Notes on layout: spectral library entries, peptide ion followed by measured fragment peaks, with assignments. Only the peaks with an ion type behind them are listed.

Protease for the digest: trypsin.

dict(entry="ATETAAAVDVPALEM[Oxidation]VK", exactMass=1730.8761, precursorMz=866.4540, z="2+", mzs=[129.102,147.110,244.130,284.123,302.135,385.165,393.218,456.208,474.216,522.257,527.245,545.255,598.282,635.347,657.331,697.349,739.436,803.434,838.503,902.501,953.533,1017.528,1052.599,1116.613,1123.638,1187.636,1194.677,1258.673,1265.713,1329.705], intensities=[583,73,109,176,70,138,101,229,110,120,231,165,169,86,110,71,407,876,157,282,282,564,279,1000,276,464,246,362,91,126], annotation=["y(1)-H2O","y(1)","internal TAA","b(3)-H2O","b(3)","b(4)-H2O","y(3)","b(5)-H2O","b(5)","y(4)","b(6)-H2O","b(6)","b(7)-H2O","y(5)","internal PALEM[Oxidation]V","b(8)-H2O","y(7)-CH4SO","y(7)","y(8)-CH4SO","y(8)","y(9)-CH4SO","y(9)","y(10)-CH4SO","y(10)","y(11)-CH4SO","y(11)","y(12)-CH4SO","y(12)","y(13)-CH4SO","y(13)"])
Estimated confidence: 90%

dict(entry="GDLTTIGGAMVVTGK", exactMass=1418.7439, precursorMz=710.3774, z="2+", mzs=[129.101,171.113,197.129,203.103,215.139,286.140,305.183,312.156,317.127,330.168,369.176,387.188,404.246,470.226,583.307,634.361,762.421,819.440,932.521,1033.569,1134.615], intensities=[595,66,86,33,175,162,247,39,50,35,125,127,254,194,78,74,203,1000,392,302,131], annotation=["y(1)-H2O","internal IG","internal LT-H2O","internal TT","internal LT","b(3)","y(3)","internal DLT-H2O","internal GGAM","internal DLT","b(4)-H2O","b(4)","y(4)","b(5)-H2O","b(6)-H2O","y(6)","y(8)","y(9)","y(10)","y(11)","y(12)"])
Estimated confidence: 99%